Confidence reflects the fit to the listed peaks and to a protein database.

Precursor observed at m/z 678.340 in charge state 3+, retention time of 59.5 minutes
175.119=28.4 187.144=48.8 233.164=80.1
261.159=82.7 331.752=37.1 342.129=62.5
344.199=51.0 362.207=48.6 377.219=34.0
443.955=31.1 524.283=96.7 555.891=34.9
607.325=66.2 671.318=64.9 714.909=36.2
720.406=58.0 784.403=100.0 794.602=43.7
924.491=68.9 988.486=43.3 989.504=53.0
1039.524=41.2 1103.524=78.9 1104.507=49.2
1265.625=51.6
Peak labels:
175.119 → y1
233.164 → a2
261.159 → b2
342.129 → internal-PED
344.199 → b3-H2O
362.207 → b3
377.219 → y3
524.283 → y4
671.318 → y5
720.406 → y6-CH4SO
784.403 → y6
924.491 → y8-CH4SO
988.486 → y8
1039.524 → y9-CH4SO
1103.524 → y9
Candidate: IFTIASAPEDGFLM[Oxidation]FTTR
Certainty: confident
PTMs: oxidation on M14
Molecular formula: C93H141N21O28S
Explained intensity: 68%
Organism: Pseudoramibacter alactolyticus
Order not shown by the fragments: I1-F2, I4-E9, G11-F12

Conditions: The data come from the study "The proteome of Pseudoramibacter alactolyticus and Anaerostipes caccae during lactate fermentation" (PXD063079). Species listed for the study: Anaerostipes caccae and Pseudoramibacter alactolyticus. Conditions of this sample: material: cells; time: mid-exponential phase. The sample was digested using trypsin. How were the spectra acquired? On Q Exactive, using HCD.